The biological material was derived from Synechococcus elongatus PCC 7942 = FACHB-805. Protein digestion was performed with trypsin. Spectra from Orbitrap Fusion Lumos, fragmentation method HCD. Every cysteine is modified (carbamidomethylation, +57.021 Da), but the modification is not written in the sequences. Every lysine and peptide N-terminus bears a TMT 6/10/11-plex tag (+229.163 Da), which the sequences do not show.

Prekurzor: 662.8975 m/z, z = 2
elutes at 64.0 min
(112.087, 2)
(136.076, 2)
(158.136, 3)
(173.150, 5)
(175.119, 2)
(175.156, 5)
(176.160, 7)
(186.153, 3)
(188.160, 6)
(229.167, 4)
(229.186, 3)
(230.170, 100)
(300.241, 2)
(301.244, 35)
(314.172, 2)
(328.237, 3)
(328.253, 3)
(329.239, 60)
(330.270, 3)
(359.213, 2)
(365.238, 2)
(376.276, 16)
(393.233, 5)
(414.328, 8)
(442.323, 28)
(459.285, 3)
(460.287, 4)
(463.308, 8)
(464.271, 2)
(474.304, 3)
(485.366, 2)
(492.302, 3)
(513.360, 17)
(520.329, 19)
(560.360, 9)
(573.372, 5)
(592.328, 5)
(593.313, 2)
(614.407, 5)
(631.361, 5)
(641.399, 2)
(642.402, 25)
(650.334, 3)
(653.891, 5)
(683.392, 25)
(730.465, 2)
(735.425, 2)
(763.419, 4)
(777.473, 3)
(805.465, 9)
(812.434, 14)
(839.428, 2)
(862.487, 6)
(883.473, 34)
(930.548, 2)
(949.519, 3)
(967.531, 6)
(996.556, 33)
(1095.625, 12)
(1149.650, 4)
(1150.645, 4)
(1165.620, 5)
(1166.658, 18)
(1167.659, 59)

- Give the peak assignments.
  cleaved tag (230.170), b1 (329.239), a1 (301.244), y6 (883.473), y7 (996.556), b2 (442.323), y4 (683.392), b4 (642.402), y3 (520.329), b3 (513.360), y1 (376.276), y5 (812.434), b5 (805.465), y2 (463.308), a2 (414.328), b6 (862.487), a4 (614.407), p-H2O++ (653.891), b7 (949.519), a5 (777.473), a3 (485.366), immonium Y (136.076), int IAE (314.172)

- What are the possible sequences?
  * VIAEYGSK [99%]